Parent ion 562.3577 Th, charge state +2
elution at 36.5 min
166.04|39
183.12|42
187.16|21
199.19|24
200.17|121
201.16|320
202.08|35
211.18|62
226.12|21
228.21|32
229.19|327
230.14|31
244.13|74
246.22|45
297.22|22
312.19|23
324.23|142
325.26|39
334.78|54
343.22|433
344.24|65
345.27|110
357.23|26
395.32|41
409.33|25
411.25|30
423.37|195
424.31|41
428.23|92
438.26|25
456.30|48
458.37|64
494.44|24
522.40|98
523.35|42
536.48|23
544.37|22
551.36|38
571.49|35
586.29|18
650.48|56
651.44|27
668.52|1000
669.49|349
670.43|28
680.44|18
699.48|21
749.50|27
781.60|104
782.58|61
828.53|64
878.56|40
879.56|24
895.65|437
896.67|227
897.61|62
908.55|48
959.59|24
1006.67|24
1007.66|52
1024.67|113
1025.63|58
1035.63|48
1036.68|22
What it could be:
- VENIPLIVVK [firm, 99%]
Elemental formula: C53H94N12O14 | Calculated monoisotopic mass: 1122.7012 Da | Precursor error: -0.4 ppm | Share of listed intensity explained: 71% | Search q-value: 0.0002 | Residues the ladder does not order: V9-K10
What each peak is: 201.16 (a2), 211.18 (b2-H2O), 228.21 (y2-H2O), 229.19 (b2), 246.22 (y2), 334.78 (y6^2), 343.22 (b3), 345.27 (y3), 428.23 (a4), 438.26 (b4-H2O), 456.30 (b4), 458.37 (y4), 571.49 (y5), 650.48 (y6-H2O), 668.52 (y6), 669.49 (y6 isotope), 781.60 (y7), 782.58 (y7 isotope), 878.56 (b8), 879.56 (b8 isotope), 895.65 (y8), 896.67 (y8 isotope), 959.59 (b9-H2O), 1006.67 (y9-H2O), 1007.66 (y9-NH3), 1024.67 (y9), 1025.63 (y9 isotope)

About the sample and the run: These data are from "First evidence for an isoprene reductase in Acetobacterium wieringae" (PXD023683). Sample details: organism: enrichment culture (Acetobacterium wieringae and Comamonas sp.); material: cells; medium: H2/bicarbonate minimal medium; treatment: no isoprene; time: 10 days. Digestion enzyme: trypsin. Recorded with HCD fragmentation (instrument: Orbitrap Fusion Lumos). Expect fragment mass errors of up to 0.5 m/z.